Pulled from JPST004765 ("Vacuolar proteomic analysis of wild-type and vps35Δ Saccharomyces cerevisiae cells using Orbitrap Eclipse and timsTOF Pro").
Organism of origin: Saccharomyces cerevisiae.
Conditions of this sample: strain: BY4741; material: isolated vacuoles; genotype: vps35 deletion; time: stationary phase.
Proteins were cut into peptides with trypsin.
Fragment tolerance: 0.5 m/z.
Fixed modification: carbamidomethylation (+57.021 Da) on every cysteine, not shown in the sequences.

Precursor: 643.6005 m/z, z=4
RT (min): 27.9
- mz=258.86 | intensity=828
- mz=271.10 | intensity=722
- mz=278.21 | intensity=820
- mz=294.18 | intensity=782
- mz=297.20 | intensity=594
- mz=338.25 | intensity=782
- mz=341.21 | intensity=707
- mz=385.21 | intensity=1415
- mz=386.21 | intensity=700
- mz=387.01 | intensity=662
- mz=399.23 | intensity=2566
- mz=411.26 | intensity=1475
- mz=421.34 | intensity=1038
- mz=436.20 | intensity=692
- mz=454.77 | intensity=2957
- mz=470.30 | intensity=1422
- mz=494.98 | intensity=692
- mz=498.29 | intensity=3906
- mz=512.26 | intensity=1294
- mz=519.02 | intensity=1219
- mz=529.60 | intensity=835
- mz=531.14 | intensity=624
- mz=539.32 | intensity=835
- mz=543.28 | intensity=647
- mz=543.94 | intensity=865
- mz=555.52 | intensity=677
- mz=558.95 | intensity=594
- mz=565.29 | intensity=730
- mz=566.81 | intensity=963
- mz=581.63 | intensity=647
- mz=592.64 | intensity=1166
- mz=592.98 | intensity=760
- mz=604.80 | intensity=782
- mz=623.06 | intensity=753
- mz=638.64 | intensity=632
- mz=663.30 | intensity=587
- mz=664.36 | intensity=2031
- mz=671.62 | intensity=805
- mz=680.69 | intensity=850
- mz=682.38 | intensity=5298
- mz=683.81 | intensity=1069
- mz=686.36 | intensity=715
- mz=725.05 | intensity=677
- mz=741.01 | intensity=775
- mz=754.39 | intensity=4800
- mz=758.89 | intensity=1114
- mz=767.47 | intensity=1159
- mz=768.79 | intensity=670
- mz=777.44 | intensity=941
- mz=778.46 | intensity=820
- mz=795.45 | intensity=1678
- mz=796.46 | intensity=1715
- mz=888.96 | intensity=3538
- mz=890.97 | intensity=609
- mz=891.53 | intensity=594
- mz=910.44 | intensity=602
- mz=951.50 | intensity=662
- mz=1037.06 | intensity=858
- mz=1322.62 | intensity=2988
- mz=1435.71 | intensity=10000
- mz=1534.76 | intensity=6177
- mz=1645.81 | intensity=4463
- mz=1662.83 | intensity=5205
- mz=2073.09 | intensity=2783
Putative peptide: RNLKGLNLNLHPDVGNNGQLQEK, 70%
Neutral mass: 2570.373 Da
Labelled peaks: b2 at 271.10, b7^2 at 399.23, b4 or b9^2 at 512.26, y10^2 at 543.94, b6-H2O at 664.36, b6 at 682.38, b7 at 796.46, b8-H2O at 891.53, y13 at 1435.71, y15-NH3 at 1645.81, y15 at 1662.83